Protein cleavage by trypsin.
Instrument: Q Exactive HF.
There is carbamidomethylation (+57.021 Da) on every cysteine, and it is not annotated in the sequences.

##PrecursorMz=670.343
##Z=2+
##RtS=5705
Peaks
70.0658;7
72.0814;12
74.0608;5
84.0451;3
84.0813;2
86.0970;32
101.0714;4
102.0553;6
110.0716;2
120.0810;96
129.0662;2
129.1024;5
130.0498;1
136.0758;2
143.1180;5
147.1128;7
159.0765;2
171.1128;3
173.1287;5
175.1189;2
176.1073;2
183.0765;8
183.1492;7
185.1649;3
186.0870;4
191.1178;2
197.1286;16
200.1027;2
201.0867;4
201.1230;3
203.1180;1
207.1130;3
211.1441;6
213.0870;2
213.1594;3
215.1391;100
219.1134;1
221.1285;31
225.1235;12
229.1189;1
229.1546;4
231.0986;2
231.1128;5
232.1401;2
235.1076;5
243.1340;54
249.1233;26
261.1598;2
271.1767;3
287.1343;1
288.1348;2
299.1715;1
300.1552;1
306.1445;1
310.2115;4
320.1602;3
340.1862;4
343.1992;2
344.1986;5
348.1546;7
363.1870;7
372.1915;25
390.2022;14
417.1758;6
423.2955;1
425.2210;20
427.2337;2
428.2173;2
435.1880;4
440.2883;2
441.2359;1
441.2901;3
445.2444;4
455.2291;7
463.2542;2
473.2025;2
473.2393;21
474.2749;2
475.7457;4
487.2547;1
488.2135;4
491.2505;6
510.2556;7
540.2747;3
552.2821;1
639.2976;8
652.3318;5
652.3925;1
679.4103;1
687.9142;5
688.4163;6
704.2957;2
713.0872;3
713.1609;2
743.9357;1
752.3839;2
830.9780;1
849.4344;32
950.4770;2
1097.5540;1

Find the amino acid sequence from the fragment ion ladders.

Taking the precursor at m/z 670.343 with its charge of 2+, we get a neutral mass of 1338.671 Da.

y series read C-terminus first; origin at water plus a proton (19.018):
y1 147.1128: +128.0950 = K
y3 363.1870: +216.0742 = a gap that fits D + T, or E + S (order open)
y4 510.2556: +147.0686 = F
y5 639.2976: +129.0420 = E
y6 752.3839: +113.0863 = L/I
y7 849.4344: +97.0505 = P
y8 950.4770: +101.0426 = T
y9 1097.5540: +147.0770 = F
From the end of the y ladder to the whole peptide (MH+): 242.12 = a gap that fits E + L/I, or K + N (order open)

Beginning at a proton (1.007), read the b ions from the N-terminus:
b2 243.1340: +242.1267 = a gap that fits E + L/I, or K + N (order open)
b3 390.2022: +147.0682 = F
b4 491.2505: +101.0483 = T

So far the sequence reads {242.1267}FTPLEF{216.0742}K, with masses in place of the unread parts. Leu and Ile weigh the same, so both are written L.

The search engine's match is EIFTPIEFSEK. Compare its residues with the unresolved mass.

The gap of 242.1267 is EI, calculated 242.127.
The gap of 216.0742 is SE, calculated 216.075.
Calculated mass 1338.671 Da; observed 1338.671 Da.

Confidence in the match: 99%
Peak annotations: 147.11 = y1, 363.19 = y3, 510.26 = y4, 639.30 = y5, 752.38 = y6, 849.43 = y7, 425.22 = y7^2, 950.48 = y8, 475.75 = y8^2, 1097.55 = y9, 243.13 = b2, 390.20 = b3, 491.25 = b4, 129.10 = y1-H2O, 540.27 = y9-H2O^2, 225.12 = b2-H2O, 372.19 = b3-H2O, 473.24 = b4-H2O, 102.06 = a1, 215.14 = a2, 463.25 = a4, 183.15 = int PI-CO, 207.11 = int FS-CO, 211.14 = int PI, 221.13 = int FT-CO, 231.11 = int FT-H2O, 235.11 = int FS, 249.12 = int FT, 261.16 = int IF, 340.19 = int PIE, 441.24 = int TPIE, 487.25 = int PIEF, 70.07 = imm P, 74.06 = imm T, 84.05 = imm E-H2O, 84.08 = imm K-NH3, 86.10 = imm L/I, 120.08 = imm F